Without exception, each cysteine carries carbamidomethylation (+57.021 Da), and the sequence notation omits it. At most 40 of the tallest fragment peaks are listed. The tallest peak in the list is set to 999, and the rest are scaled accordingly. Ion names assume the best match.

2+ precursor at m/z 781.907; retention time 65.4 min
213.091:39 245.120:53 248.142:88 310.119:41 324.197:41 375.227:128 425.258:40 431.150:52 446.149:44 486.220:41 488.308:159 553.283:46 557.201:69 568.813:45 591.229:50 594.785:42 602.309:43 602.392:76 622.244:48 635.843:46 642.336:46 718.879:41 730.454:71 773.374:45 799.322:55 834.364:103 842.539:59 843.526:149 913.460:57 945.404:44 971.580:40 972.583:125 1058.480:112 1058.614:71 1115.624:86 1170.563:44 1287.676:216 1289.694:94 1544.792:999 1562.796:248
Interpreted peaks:
m/z 375.227: y3
m/z 488.308: y4
m/z 842.539: y7
m/z 971.580: y8
m/z 1058.614: y9
m/z 1115.624: y10
m/z 1287.676: y12
m/z 834.364: b8
m/z 431.150: b4-NH3
m/z 945.404: b9-NH3
m/z 1058.480: b10-NH3
m/z 1170.563: b11-H2O
m/z 248.142: a2
Best match: QFN[+0.9840]GGSELQLILDK
P(correct): 0.98
Modified residues: deamidation on N3 | Formula: C69H111N17O24 | Share of listed intensity explained: 31% | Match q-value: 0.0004 | From protein: Xyloglucan endotransglucosylase/hydrolase protein 4 (XTH4, Q39099) | Residues: 50-63 | Protein's organism: Arabidopsis thaliana | Residues whose order the peaks leave open: Q1-F2, N3-G4, Q9-L10, L12-K14

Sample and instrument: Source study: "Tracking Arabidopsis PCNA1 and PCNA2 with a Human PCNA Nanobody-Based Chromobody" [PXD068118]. Sampled organism(s): Arabidopsis thaliana. Sample conditions: material: flower buds; genotype: pPCNA1-PCNA1-TagRFP expressing; treatment: pull-down with RFP-Trap; extract: formaldehyde cross-linked RFP-Trap immunoprecipitate. Proteins were subjected to digestion with trypsin. Analysis was carried out on timsTOF Pro 2.